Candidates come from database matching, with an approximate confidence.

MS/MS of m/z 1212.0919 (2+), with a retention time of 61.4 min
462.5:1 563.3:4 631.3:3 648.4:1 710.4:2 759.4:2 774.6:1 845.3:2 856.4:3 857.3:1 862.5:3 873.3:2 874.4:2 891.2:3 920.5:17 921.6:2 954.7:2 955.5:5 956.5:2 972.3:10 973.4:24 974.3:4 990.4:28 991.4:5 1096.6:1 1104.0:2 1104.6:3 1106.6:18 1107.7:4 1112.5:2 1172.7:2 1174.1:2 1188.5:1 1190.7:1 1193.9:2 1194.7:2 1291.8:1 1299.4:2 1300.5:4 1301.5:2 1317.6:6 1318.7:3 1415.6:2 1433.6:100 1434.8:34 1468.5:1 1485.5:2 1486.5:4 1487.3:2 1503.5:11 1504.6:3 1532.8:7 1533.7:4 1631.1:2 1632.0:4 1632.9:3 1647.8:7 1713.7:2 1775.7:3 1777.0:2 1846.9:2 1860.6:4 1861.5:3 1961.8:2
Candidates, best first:
  SEVFNAQDVPTEWPLFTTVDK - 99%
Modifications: none
Molecular formula: C111H163N25O36
Mass error: -0.0 ppm
Precursor neutral mass: 2422.169 Da
Fragment matches: 1433.6 y12 | 1434.8 y12 13C | 990.4 b9 | 973.4 b9-NH3 | 1106.6 y9 | 920.5 y8 | 1503.5 b13 | 972.3 b9-H2O or y17-H2O²⁺ | 1532.8 y13 | 1647.8 y14 | 1317.6 b12 | 991.4 b9 13C | 1107.7 y9 13C | 563.3 y5 | 1300.5 b12-NH3 | 1533.7 y13 13C | 974.3 b9-NH3 13C | 1775.7 y15 | 1504.6 b13 13C | 631.3 b6-NH3 | 874.4 b8-NH3 | 1846.9 y16 | 1104.0 y19²⁺ | 1415.6 y12-H2O | 1301.5 b12-NH3 13C | 873.3 b8-H2O | 921.6 y8 13C | 710.4 y6

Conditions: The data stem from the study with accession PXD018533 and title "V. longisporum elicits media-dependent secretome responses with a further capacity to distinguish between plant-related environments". The sample analysed here came from Verticillium longisporum. Conditions of this sample: strain: Vl43; material: culture supernatant (exoproteome); medium: simulated xylem medium; time: 4 days in test medium after 4 days pre-culture. Digestion: trypsin. Note that the data were acquired on LTQ Orbitrap Velos with CID fragmentation. Fragment masses are of low resolution, good to about 0.5 m/z.